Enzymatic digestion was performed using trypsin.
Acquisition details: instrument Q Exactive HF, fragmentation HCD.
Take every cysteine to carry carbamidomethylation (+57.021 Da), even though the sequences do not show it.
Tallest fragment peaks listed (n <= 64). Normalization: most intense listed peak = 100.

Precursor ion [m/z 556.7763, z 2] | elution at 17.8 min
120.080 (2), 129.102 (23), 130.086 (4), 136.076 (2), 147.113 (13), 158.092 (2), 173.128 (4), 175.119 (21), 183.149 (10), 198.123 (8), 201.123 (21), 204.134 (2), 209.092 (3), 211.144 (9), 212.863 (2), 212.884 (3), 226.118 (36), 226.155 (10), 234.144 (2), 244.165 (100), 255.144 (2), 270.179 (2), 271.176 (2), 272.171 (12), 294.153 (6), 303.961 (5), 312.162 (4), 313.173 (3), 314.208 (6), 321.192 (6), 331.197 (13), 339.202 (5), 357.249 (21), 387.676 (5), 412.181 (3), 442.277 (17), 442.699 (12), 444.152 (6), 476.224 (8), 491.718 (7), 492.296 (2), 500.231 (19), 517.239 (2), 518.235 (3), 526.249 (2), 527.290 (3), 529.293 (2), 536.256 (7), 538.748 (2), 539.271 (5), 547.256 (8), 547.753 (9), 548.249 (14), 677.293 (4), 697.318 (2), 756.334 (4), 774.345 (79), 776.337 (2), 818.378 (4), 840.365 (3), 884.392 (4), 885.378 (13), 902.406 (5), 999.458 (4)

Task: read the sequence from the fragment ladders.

With a charge of 2+, the precursor at m/z 556.7763 amounts to 1111.538 Da as a neutral molecule.

In the y series, reading runs from the C-terminus and begins at water plus a proton (19.018):
y1 147.113: +128.095 = K
y2 234.144: +87.031 = S
y3 331.197: +97.053 = P
y5 548.249: +217.052 = a gap that may be C(+57.02) + G (this step gives no order)
y6 677.293: +129.044 = E
y7 774.345: +97.052 = P
y8 902.406: +128.061 = Q
y9 999.458: +97.052 = P
Gap from the last y ion to MH+: 113.09 = L/I

Here is the b series, read from the N-terminus and starting from a proton (1.007):
b2 211.144: +210.137 = a gap that may be L/I + P (this step gives no order)
b3 339.202: +128.058 = Q

The steps fix LPQPE{217.052}PSK, where a mass stands for residues that they leave open. L = Leu or Ile.

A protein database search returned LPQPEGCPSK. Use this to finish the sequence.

217.052: GC(+57.02), 217.052 by calculation
The whole peptide comes to 1111.533 Da, against 1111.538 measured.

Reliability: 0.99
Peak assignments:
y1-H2O+ 129.102
y1-NH3+ 130.086
y1+ 147.113
a2+ 183.149
b2+ 211.144
y2+ 234.144
b3-H2O+ 321.192
y3+ 331.197
b3+ 339.202
y7++ 387.676
int QPEG 412.181
y8-H2O++ 442.699
int PEGC 444.152
y9-NH3++ 491.718
y9++ 500.231
y5+ 548.249
y6+ 677.293
y7-H2O+ 756.334
y7+ 774.345
y8-H2O+ 884.392
y8-NH3+ 885.378
y8+ 902.406
y9+ 999.458